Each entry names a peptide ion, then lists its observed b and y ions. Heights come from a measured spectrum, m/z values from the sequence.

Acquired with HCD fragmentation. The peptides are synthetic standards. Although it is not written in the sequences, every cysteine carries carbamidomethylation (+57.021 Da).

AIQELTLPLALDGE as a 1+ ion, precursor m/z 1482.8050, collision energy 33
```
148.060 20 = y1
185.128 214 = b2
205.082 51 = y2
313.187 438 = b3
320.109 122 = y3
433.193 92 = y4
442.230 693 = b4
504.230 143 = y5
555.314 245 = b5
617.314 41 = y6
656.361 336 = b6
714.367 999 = y7
769.445 71 = b7
827.451 122 = y8
866.498 31 = b8
979.582 10 = b9
```

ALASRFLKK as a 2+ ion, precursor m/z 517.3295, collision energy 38
```
147.113 609 = y1
185.128 420 = b2
256.166 60 = b3
275.208 180 = y2
343.198 20 = b4
425.269 70 = y7^2
481.811 100 = y8^2
499.299 250 = b5
535.360 30 = y4
646.367 180 = b6
691.461 20 = y5
759.451 250 = b7
778.493 220 = y6
849.531 999 = y7
887.546 569 = b8
962.615 80 = y8
```

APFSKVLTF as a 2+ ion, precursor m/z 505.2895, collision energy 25
```
166.086 160 = y1
169.097 170 = b2
267.134 140 = y2
316.166 40 = b3
380.218 10 = y3
403.198 10 = b4
421.245 50 = y7^2
422.750 50 = b8^2
469.771 999 = y8^2
531.293 20 = b5
607.381 30 = y5
630.361 30 = b6
694.413 150 = y6
743.445 100 = b7
841.482 290 = y7
844.493 90 = b8
938.535 30 = y8
```

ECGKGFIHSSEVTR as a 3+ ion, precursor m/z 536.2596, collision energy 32
```
175.119 90 = y1
276.167 30 = y2
290.081 70 = b2
375.235 90 = y3
408.204 380 = y7^2
464.746 50 = y8^2
465.219 30 = b8^2
504.278 100 = y4
508.735 20 = b9^2
538.280 30 = y9^2
566.791 260 = y10^2
591.310 390 = y5
616.772 10 = b11^2
630.838 80 = y11^2
659.349 360 = y12^2
678.342 999 = y6
739.364 50 = y13^2
792.371 40 = b7
815.401 260 = y7
928.485 60 = y8
1075.553 10 = y9
1132.575 30 = y10
```